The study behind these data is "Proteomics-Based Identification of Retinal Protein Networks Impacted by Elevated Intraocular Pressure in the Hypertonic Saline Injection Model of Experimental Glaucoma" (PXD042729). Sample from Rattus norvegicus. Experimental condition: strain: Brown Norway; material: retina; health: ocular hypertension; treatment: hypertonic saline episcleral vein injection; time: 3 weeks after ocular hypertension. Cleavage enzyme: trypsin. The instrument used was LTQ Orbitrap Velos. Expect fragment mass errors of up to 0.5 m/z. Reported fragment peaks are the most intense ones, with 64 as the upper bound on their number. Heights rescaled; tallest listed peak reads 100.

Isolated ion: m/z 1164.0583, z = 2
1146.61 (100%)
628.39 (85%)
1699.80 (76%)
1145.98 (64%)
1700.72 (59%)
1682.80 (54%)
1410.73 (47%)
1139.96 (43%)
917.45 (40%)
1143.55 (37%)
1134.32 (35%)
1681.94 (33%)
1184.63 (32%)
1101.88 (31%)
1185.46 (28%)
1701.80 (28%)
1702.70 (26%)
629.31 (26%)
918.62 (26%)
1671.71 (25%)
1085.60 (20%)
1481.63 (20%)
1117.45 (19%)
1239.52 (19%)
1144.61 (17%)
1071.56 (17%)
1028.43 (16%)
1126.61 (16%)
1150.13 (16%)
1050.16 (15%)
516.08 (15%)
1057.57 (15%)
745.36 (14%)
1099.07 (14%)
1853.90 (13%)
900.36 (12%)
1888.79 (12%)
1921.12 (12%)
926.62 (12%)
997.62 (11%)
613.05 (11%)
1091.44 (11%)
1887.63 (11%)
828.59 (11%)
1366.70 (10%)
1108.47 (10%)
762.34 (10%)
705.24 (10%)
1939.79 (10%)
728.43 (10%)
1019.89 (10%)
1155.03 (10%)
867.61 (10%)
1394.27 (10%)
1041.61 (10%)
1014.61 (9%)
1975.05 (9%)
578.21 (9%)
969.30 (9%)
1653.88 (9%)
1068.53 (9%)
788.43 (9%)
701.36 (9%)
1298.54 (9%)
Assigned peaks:
y6 628.39
y8 917.45
y10 1143.55
y14 1481.63
y16 1701.80
y19 1975.05
b10 1014.61
b11 1085.60
b12 1184.63
b14 1410.73
b16 1699.80
b18 1853.90
y8-NH3 900.36
y9-H2O 1028.43
y13-H2O 1366.70
b10-NH3 997.62
b11-NH3 1068.53
b16-NH3 1682.80
a11 1057.57
parent-H2O++ 1155.03
y6 isotope 629.31
y8 isotope 918.62
y10 isotope 1144.61
b12 isotope 1185.46
b16 isotope 1700.72
y16 isotope 1702.70
Leading candidate: RPVSGEYGPAAVPEC(cam)EPGLGER
Confidence: very likely, 90%
Elemental formula: C99H155N29O34S
Precursor mass error: +0.4 ppm
Backbone bonds with an ion: 9 of 21
Source protein: Family with sequence similarity 169, member A (Fam169a, A0A8I6G2A6)
Residues: 278-299
Stretches of unproven order: R1-V3, S4-E6, Y7-G8, P9-A10, P13-E14, C15-E16, P17-G18, L19-R22